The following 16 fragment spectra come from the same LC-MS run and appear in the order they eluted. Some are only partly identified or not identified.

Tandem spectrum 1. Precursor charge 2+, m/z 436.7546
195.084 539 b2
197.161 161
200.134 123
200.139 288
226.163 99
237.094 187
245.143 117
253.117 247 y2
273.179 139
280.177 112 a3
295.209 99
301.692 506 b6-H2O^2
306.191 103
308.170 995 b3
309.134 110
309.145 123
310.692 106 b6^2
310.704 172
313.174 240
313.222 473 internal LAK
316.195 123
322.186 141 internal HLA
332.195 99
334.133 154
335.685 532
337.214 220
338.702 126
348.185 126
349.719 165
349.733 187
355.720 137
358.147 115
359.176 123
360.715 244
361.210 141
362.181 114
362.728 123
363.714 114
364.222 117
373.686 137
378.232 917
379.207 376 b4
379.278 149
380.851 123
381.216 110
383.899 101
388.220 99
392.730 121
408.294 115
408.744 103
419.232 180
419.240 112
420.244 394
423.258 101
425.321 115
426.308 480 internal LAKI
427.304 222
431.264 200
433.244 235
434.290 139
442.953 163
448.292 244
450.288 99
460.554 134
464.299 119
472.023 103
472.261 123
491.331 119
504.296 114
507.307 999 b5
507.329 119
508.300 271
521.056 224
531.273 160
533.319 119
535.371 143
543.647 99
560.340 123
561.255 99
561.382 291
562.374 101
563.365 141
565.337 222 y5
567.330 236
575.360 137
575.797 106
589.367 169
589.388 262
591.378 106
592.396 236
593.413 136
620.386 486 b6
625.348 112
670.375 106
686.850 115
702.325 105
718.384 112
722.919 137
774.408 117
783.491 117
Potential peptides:
1. GHLAKIYA, 85%

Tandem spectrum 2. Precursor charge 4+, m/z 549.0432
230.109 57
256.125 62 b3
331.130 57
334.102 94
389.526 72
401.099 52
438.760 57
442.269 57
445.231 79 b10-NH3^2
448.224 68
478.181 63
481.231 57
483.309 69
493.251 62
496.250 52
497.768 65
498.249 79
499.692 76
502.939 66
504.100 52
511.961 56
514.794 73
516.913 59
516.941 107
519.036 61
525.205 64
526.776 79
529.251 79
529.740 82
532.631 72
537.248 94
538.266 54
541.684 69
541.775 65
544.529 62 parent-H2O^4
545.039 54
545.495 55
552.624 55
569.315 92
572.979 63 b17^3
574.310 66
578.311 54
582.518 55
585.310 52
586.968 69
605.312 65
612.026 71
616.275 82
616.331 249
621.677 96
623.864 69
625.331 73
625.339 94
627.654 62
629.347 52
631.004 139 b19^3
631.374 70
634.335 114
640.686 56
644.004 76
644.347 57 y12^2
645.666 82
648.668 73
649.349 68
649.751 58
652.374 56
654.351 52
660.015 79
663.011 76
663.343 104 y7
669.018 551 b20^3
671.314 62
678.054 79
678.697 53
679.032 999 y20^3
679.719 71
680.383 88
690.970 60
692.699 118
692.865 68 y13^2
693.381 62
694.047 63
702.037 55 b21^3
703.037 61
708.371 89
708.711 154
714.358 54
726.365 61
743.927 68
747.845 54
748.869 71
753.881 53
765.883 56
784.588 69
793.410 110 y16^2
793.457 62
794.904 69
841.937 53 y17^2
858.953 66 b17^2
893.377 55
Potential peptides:
1. ASPRVPGGSPRTPNRSVSSNVA, 98%

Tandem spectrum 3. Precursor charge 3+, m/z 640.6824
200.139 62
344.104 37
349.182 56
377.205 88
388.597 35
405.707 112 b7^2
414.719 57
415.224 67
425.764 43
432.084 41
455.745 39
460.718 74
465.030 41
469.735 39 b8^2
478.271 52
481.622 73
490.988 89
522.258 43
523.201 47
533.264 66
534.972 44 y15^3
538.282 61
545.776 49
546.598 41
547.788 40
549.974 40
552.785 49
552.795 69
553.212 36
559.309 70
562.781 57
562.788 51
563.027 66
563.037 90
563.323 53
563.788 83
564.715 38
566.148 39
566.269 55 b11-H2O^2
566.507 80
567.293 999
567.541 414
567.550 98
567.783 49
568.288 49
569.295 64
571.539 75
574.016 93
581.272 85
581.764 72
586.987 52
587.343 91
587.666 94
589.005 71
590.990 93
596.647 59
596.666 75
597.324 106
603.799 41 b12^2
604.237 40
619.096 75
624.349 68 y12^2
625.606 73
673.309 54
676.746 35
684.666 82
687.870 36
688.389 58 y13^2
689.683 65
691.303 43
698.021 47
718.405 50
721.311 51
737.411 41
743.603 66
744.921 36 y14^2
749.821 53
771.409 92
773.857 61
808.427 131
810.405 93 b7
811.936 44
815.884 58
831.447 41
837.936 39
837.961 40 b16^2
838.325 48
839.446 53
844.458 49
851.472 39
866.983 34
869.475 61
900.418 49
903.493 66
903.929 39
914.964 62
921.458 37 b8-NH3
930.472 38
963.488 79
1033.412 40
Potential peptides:
1. STENLKHQPGGGKVQIIN, 90%

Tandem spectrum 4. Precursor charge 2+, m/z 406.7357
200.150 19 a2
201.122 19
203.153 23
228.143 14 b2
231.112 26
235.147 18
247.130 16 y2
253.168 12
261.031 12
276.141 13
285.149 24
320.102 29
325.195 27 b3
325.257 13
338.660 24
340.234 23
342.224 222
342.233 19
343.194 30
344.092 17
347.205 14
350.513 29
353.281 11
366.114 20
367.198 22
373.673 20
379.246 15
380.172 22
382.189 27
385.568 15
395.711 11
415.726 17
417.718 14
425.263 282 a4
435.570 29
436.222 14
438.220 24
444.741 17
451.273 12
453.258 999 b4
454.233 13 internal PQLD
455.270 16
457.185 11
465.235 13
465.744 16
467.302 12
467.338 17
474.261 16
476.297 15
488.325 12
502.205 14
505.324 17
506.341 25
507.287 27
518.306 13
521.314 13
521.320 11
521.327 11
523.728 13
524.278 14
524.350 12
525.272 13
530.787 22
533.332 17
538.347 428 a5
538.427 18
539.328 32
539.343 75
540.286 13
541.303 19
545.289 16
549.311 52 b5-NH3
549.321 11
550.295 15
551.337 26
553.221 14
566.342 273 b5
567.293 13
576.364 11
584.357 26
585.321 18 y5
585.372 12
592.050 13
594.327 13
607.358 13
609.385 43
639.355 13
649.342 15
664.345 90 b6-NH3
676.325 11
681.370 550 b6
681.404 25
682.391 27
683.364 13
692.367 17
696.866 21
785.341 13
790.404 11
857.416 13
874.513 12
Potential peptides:
1. RAPQLDL, 65%

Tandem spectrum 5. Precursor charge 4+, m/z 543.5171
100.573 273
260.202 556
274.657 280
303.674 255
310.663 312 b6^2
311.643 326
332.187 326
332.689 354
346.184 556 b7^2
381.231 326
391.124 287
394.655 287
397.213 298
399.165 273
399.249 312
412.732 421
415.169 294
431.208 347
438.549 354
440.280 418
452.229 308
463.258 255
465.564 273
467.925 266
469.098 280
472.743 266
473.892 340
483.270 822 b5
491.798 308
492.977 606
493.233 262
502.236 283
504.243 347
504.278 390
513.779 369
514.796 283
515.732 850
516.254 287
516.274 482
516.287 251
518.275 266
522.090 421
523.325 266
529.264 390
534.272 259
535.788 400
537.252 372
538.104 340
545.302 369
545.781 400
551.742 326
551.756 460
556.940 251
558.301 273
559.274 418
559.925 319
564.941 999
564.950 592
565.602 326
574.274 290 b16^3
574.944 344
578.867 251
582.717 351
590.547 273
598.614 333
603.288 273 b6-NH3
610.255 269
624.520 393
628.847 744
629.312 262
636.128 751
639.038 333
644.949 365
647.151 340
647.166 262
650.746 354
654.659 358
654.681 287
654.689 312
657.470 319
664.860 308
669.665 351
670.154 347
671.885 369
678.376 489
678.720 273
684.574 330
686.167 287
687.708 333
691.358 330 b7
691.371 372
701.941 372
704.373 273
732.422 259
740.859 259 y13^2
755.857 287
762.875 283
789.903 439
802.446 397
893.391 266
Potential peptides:
1. TRPAGHAPWDNHVSGHALFT, 60%

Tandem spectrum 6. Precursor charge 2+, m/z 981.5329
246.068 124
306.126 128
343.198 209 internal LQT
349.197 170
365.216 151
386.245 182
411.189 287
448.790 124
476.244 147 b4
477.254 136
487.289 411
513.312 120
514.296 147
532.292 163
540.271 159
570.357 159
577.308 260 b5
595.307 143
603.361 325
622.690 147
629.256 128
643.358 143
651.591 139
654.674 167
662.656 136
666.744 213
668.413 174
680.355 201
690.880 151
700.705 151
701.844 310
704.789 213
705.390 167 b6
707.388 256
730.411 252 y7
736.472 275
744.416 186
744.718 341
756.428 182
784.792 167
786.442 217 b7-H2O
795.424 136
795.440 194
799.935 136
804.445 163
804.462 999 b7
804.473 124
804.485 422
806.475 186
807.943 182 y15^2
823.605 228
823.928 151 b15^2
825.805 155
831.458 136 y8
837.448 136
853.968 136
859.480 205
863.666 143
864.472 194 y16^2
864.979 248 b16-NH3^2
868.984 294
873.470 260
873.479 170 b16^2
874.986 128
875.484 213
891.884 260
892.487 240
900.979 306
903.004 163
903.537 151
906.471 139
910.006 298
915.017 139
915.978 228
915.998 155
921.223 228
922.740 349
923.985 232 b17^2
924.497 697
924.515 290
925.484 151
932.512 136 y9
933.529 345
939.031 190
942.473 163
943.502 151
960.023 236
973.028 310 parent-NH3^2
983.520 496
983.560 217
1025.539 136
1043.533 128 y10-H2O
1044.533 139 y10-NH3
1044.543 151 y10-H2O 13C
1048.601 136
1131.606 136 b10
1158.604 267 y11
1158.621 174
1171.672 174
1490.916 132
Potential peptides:
1. SFLQTKVPETTQKASVTP, 99%

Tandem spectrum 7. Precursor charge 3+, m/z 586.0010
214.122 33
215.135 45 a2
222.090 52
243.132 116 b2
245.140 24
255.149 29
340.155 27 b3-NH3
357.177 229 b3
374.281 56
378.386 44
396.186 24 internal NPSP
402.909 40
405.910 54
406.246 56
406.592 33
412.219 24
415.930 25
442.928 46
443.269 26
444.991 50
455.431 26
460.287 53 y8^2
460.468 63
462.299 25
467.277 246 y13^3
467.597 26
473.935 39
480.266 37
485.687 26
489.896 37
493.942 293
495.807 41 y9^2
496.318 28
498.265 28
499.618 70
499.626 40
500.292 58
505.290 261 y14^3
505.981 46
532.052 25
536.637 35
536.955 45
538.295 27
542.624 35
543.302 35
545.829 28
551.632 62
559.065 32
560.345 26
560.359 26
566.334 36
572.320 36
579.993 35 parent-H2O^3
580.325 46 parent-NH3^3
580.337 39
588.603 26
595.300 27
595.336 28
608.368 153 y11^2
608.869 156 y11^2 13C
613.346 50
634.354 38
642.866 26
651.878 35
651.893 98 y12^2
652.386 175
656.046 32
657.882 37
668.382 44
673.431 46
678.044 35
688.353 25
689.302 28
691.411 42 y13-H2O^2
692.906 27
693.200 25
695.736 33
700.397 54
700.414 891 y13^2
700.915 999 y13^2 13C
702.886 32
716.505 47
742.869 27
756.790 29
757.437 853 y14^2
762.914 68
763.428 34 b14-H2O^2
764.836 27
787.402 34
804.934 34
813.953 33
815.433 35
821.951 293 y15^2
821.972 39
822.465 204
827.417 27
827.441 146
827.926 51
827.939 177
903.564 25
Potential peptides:
1. LENPSPQAPARRLLPP, 90%

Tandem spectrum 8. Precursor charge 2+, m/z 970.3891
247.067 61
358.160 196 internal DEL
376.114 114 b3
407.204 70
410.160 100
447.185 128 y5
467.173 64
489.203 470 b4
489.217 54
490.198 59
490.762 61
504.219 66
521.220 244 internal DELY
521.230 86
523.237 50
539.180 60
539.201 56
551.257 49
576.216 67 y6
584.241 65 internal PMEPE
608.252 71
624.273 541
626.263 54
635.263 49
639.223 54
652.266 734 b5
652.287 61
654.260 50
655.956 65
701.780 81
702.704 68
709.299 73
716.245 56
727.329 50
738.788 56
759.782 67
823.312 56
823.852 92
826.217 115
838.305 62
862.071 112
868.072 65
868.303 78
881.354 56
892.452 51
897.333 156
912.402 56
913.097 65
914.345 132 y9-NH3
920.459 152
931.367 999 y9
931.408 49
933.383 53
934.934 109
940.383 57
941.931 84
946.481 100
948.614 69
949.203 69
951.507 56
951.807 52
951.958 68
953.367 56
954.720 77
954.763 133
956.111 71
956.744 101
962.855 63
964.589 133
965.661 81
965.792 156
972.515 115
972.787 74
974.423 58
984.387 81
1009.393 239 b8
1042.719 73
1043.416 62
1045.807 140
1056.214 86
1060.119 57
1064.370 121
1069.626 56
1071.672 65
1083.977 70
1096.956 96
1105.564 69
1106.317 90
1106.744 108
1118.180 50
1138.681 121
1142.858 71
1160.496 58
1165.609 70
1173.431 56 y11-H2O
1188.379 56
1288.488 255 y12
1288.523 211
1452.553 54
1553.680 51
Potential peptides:
1. MDELYPMEPEEEANGGE, 90%

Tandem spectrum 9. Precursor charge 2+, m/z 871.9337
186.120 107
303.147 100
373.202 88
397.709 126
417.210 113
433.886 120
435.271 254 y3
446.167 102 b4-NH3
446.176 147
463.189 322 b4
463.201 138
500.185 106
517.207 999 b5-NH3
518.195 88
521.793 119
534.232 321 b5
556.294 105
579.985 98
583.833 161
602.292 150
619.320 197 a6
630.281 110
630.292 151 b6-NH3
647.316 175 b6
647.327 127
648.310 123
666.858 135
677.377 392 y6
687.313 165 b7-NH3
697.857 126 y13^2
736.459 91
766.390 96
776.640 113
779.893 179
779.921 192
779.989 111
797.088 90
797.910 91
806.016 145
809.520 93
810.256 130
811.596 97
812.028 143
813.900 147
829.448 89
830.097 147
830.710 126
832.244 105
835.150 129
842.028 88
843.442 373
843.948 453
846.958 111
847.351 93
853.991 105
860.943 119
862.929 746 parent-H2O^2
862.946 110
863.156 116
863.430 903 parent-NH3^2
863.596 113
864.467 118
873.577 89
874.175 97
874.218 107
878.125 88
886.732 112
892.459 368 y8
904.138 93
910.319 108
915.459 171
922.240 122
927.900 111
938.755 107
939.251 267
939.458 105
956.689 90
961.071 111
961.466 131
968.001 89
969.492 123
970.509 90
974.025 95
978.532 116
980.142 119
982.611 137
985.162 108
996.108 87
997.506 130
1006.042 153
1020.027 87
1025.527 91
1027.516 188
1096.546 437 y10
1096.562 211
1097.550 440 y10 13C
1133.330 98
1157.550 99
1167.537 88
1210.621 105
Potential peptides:
1. QGYNAIGFSQGGQFLR, 90%

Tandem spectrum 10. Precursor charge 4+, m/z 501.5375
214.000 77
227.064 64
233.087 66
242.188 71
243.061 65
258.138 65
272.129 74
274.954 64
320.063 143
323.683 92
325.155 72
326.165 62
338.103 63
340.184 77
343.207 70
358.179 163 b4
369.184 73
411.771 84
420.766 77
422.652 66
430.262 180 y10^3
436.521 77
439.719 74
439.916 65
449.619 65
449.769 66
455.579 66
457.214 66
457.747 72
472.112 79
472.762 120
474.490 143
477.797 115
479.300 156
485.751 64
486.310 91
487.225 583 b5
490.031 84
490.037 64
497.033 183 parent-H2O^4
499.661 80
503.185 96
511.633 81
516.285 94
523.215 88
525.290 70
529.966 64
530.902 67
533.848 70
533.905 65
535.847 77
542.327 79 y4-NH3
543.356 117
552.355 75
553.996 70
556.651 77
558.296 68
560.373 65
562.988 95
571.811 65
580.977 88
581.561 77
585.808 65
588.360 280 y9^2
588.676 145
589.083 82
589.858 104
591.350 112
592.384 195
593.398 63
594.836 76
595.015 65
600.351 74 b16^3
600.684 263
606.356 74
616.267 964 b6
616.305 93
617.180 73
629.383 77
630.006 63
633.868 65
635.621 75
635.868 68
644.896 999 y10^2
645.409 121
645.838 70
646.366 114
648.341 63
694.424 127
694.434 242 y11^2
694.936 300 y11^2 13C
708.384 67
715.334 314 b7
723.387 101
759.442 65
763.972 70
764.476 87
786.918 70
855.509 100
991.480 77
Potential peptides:
1. SRGGEEVLNRAFKKLLW, 90%

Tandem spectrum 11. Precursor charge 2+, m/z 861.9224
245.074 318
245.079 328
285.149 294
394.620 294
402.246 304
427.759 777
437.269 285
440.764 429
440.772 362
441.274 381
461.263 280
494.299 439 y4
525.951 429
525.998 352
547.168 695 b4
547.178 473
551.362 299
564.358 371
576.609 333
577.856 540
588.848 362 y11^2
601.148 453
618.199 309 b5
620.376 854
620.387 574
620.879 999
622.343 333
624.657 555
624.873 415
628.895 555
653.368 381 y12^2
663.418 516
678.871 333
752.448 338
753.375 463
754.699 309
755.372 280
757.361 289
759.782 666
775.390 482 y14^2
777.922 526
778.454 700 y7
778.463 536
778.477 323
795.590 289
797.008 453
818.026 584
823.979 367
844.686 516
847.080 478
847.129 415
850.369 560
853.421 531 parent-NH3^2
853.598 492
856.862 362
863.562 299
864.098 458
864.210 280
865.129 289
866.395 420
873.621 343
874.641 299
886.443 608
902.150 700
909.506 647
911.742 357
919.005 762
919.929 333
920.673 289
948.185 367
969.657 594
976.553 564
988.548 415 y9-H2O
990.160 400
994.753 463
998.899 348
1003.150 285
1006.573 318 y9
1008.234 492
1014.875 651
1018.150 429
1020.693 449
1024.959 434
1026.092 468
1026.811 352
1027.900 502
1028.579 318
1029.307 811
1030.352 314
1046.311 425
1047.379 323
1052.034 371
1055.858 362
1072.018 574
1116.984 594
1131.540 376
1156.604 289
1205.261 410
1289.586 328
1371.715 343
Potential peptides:
1. (+42.01)-MEDEAVLDRGASFLK, 90%

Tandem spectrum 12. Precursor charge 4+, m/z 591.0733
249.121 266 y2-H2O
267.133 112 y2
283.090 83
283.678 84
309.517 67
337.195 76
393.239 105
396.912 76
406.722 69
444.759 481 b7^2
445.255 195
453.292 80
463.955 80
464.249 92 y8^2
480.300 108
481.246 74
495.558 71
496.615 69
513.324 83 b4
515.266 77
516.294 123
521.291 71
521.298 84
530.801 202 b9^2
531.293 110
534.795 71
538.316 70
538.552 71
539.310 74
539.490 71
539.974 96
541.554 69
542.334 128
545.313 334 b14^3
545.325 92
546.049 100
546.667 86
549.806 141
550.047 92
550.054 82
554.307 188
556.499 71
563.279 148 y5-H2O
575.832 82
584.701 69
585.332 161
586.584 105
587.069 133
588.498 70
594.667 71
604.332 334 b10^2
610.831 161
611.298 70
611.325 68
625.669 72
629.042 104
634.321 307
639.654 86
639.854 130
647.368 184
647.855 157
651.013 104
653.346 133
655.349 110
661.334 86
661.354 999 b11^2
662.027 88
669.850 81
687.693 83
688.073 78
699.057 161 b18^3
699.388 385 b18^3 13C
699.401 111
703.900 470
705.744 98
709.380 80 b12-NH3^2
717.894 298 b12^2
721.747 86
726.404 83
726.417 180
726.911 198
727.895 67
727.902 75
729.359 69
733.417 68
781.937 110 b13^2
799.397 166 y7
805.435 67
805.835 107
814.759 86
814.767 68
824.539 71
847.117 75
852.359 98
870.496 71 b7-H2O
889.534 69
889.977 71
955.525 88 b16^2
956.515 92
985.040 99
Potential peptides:
1. SLRRFLDTAFNLKAFEGKTF, 99%

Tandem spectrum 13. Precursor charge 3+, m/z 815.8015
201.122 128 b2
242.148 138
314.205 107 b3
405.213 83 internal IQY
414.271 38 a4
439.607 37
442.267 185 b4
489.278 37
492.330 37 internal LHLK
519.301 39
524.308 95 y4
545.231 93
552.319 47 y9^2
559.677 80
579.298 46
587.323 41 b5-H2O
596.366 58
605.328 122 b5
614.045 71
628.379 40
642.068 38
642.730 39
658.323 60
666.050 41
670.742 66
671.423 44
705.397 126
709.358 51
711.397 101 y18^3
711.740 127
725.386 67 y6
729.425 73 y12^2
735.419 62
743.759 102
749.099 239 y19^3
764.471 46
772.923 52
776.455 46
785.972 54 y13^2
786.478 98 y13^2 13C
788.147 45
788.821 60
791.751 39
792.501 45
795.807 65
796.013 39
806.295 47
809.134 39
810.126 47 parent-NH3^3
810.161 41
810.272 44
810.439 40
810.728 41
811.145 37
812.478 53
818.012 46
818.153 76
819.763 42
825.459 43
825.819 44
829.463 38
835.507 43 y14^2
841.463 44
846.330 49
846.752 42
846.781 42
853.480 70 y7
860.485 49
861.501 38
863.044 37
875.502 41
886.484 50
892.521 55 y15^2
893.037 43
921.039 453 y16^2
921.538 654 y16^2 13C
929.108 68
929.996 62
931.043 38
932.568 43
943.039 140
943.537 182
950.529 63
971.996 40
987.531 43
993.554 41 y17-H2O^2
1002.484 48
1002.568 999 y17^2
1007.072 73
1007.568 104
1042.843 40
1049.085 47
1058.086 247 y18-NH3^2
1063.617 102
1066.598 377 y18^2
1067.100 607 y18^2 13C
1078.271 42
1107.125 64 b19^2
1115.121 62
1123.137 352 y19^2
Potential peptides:
1. TVIQYGNVIQLLHLKSNKYLT, 99%

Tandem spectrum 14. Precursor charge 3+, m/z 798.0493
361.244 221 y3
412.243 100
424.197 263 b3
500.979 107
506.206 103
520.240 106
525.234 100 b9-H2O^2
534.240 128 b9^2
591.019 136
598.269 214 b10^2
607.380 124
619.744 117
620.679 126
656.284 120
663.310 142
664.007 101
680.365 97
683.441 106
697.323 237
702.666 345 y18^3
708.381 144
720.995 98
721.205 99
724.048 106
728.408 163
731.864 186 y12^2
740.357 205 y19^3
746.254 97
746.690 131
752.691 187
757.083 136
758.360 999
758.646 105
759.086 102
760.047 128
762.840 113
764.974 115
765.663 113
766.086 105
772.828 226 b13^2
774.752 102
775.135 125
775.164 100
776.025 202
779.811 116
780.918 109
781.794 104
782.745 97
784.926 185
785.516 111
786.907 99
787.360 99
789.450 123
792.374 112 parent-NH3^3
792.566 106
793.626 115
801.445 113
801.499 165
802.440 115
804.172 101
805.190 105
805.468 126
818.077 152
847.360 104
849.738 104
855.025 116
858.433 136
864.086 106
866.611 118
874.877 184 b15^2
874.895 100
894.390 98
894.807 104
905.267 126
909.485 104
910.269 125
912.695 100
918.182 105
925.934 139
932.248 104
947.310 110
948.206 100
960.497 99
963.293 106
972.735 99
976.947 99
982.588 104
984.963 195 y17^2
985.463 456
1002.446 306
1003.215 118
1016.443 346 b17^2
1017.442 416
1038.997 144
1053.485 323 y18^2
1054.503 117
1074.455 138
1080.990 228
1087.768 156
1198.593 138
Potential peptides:
1. (+42.01)-MIHGFQSSHQDFSFGPWKLT, 90%

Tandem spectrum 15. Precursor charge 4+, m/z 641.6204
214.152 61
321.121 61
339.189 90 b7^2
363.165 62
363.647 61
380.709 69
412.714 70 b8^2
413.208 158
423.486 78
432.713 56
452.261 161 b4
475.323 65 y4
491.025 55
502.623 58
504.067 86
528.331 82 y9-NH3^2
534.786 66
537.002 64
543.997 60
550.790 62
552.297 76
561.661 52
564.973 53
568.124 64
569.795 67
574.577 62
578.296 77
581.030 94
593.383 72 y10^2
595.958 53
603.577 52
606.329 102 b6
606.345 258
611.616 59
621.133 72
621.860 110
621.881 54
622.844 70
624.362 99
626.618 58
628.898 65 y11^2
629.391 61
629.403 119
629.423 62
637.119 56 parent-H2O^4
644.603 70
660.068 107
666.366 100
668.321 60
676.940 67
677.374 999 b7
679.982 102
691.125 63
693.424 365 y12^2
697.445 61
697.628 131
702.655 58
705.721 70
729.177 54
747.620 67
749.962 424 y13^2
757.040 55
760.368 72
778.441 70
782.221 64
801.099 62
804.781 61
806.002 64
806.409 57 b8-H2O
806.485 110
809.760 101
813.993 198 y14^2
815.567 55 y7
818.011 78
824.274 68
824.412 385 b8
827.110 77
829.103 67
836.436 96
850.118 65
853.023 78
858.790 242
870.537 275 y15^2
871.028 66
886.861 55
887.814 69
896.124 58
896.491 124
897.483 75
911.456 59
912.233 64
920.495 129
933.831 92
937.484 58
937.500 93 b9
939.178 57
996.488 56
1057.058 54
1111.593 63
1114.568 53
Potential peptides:
1. (-17.03)-QLRAPGAM(+15.99)LQIEALQEVLKKLKS, 99%

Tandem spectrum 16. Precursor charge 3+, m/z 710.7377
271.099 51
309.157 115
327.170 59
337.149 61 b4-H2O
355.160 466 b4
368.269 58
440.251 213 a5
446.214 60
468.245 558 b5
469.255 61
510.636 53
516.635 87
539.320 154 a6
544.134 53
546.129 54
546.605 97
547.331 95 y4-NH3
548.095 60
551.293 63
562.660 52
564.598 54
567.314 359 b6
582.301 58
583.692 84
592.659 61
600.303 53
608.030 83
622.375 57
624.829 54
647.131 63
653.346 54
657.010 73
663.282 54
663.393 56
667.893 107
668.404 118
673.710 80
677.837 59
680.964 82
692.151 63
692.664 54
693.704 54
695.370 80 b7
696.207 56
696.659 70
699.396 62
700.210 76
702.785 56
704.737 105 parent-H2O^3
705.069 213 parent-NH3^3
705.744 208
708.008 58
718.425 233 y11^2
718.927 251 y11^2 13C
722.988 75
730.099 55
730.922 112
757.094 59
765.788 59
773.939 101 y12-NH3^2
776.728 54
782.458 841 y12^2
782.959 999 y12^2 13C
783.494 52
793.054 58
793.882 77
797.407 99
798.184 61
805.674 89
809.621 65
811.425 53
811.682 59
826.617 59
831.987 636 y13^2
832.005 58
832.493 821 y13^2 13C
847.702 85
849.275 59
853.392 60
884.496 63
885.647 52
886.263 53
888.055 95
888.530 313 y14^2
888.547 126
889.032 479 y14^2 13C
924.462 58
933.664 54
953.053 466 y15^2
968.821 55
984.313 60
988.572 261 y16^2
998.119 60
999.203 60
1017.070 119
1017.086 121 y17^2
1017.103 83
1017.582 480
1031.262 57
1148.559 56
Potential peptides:
1. PGAELVQTPLQLYRYLLR, 90%

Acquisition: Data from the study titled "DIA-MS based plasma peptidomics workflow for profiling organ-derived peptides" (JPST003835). The biological source of the sample is Mus musculus. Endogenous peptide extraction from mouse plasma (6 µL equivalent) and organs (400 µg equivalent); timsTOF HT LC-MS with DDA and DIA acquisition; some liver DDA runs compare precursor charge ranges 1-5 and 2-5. Recorded for this sample: material: cerebellum; extract: endogenous peptide extract. Measurement was carried out with no protease digestion. Spectra were acquired on timsTOF HT.